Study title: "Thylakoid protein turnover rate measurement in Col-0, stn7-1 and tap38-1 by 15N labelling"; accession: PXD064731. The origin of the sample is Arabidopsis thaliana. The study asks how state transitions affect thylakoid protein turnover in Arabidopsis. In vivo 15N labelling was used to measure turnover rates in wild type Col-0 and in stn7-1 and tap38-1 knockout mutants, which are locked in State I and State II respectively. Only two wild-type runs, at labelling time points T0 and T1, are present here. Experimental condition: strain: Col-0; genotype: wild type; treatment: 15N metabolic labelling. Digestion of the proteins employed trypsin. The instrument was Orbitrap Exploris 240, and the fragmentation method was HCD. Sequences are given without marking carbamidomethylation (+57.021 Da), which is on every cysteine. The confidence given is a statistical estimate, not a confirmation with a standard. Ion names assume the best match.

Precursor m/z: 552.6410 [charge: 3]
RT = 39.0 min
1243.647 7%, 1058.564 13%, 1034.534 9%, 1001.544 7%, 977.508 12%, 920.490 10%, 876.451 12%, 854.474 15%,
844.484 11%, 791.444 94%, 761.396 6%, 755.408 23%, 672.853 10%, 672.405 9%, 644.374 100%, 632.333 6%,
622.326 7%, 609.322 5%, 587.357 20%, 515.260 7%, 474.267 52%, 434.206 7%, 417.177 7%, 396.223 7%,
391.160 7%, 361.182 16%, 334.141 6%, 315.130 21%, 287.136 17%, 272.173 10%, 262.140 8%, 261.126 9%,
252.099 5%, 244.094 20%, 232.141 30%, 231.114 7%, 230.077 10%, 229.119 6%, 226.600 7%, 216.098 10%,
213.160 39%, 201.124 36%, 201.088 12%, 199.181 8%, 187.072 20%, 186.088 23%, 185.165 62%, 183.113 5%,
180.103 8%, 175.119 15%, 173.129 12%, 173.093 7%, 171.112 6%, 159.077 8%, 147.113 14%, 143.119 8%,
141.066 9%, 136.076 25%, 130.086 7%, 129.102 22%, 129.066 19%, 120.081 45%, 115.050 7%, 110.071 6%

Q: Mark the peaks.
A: 147.113 y1 | 262.140 y2 | 755.408 y7 | 854.474 y8 | 1001.544 y9 | 1058.564 y10 | 1243.647 y13 | 622.326 y13^2 | 672.853 y14^2 | 213.160 b2 | 129.102 y1-H2O | 130.086 y1-NH3 | 185.165 a2 | 186.088 int. GGA | 216.098 int. TGG | 287.136 int. TGGA | 110.071 H immonium | 120.081 F immonium

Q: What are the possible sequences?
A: IVVTGGAGFVGSHLVDK
ID confidence: almost certain, 99%
Next best: none

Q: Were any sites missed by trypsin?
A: None were missed.

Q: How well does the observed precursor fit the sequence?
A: Error in ppm: -1.9 (calculated m/z 552.6420).